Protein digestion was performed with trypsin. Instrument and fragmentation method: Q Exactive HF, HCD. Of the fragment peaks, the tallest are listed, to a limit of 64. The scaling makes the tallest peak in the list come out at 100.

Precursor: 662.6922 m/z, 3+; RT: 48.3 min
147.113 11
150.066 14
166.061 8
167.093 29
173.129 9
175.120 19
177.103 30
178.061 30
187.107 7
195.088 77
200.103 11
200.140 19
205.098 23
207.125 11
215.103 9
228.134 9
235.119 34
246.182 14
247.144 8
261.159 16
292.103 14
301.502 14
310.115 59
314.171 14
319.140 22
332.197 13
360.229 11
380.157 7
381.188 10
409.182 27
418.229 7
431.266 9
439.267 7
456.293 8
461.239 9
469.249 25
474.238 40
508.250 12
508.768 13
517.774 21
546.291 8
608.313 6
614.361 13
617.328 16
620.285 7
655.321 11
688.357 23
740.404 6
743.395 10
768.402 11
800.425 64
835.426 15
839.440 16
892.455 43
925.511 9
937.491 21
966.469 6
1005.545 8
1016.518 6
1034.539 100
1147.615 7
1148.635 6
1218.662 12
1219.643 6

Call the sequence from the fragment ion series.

The precursor m/z of 662.6922 at charge 3+ translates to a neutral mass of 1985.055 Da.

y ions, from the C-terminus, starting at water plus a proton (19.018):
y1 175.120: +156.102 = R
y(n) 456.293: +281.173 = an unresolved gap
y(n) 614.361: +158.068 = tentatively A + S, or G + T, order unknown
y(n) 743.395: +129.034 = E
y(n) 800.425: +57.030 = G
y(n) 937.491: +137.066 = H
y(n) 1034.539: +97.048 = P
y(n) 1147.615: +113.076 = L/I
y(n) 1218.662: +71.047 = A
From: last y ion; to: whole peptide (MH+); difference: 767.40 = an unresolved gap

b series, read from the N-terminus, beginning at a proton (1.007):
b2 195.088: +194.081 = tentatively G + H, order unknown
b3 310.115: +115.027 = D
b4 409.182: +99.067 = V
b5 508.250: +99.068 = V
b6 655.321: +147.071 = F
b7 768.402: +113.081 = L/I
b8 839.440: +71.038 = A

From these steps alone: (194.081 Da)DVVFLALPHGE(158.068 Da)(281.173 Da)R. Any L could be I.

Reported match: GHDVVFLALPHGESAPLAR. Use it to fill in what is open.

The gap of 194.081 is GH, calculated 194.080.
The gap of 158.068 is SA, calculated 158.069.
The gap of 281.173 is PLA, calculated 281.174.
Its calculated mass is 1985.048 Da, and the precursor gives 1985.055.

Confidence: very strong, 99%
Ion assignments:
| m/z | ion |
|---|---|
| 167.093 | a2 |
| 175.120 | y1 |
| 187.107 | int(DV-CO) |
| 195.088 | b2 |
| 205.098 | b4++ |
| 207.125 | int(PH-CO) |
| 215.103 | int(DV) |
| 235.119 | int(PH) |
| 247.144 | int(VF) |
| 261.159 | int(FL) |
| 292.103 | b3-H2O |
| 310.115 | b3 |
| 314.171 | int(DVV) |
| 332.197 | int(FLA) |
| 360.229 | int(VFL) |
| 381.188 | a4 |
| 409.182 | b4 |
| 431.266 | int(VFLA) |
| 439.267 | y4-NH3 |
| 456.293 | y4 |
| 461.239 | int(DVVF) |
| 469.249 | y9++ |
| 508.250 | b5 |
| 508.768 | y10-H2O++ |
| 517.774 | y10++ |
| 614.361 | y6 |
| 655.321 | b6 |
| 743.395 | y7 |
| 768.402 | b7 |
| 800.425 | y8 |
| 839.440 | b8 |
| 937.491 | y9 |
| 1016.518 | y10-H2O |
| 1034.539 | y10 |
| 1147.615 | y11 |
| 1218.662 | y12 |
Probably mixed in: GFNLGFAAQGDVK, 2+, precursor 662.34. Ions: y1 147.113, y2 246.182, b3 319.140, y4 418.229, y5 546.291, y6 617.328, y8 835.426, y9 892.455